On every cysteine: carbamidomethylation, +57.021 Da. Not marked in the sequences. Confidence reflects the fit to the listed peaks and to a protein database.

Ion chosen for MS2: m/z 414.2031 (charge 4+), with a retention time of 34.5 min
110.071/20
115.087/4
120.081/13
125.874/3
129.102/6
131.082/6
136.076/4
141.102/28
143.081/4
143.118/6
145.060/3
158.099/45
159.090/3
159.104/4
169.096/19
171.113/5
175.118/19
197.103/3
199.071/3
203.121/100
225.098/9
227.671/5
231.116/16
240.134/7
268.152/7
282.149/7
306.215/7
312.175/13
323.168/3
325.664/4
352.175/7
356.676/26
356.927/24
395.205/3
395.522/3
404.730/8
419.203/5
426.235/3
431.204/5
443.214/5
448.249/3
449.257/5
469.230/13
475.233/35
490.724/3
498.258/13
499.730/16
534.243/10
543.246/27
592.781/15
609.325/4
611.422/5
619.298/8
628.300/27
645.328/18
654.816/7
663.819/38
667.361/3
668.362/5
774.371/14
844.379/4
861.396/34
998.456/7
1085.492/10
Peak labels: {"175.118": "y1", "312.175": "y2", "498.258": "y3", "645.328": "y4", "323.168": "y4^2", "774.371": "y5", "861.396": "y6", "431.204": "y6^2", "998.456": "y7", "499.730": "y7^2", "1085.492": "y8", "543.246": "y8^2", "592.781": "y9^2", "395.522": "y9^3", "628.300": "y10^2", "419.203": "y10^3", "663.819": "y11^2", "475.233": "y12^3", "356.676": "y12^4", "231.116": "b2", "844.379": "y6-NH3", "490.724": "y7-H2O^2", "534.243": "y8-H2O^2", "619.298": "y10-H2O^2", "654.816": "y11-H2O^2", "203.121": "a2", "115.087": "int AA-CO", "141.102": "int PA-CO", "143.081": "int AA", "143.118": "int AV-CO", "169.096": "int PA", "171.113": "int AV", "197.103": "int SH-CO", "225.098": "int SH", "240.134": "int PAA", "395.205": "int AVSH", "426.235": "int PAAVS", "110.071": "Imm-H", "120.081": "Imm-F", "159.090": "Imm-W", "356.927": "y12^4 isotope"}
Suggested sequence: MVPAAVSHSEFWHR
Estimated probability: 0.99
PTMs: none | Calculated mass: 1652.7882 Da | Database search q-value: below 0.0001 | Taxon: Homo sapiens | Observed mass: 1652.783 Da | Order taken from the database: M1-V2

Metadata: Organism of origin: Homo sapiens. Recorded for this sample: material: colon biopsy tissue; clinical group: severe ulcerative colitis; treatment: none (no infliximab history). The digest was prepared with trypsin. How were the spectra acquired? On Orbitrap Exploris 480, using HCD.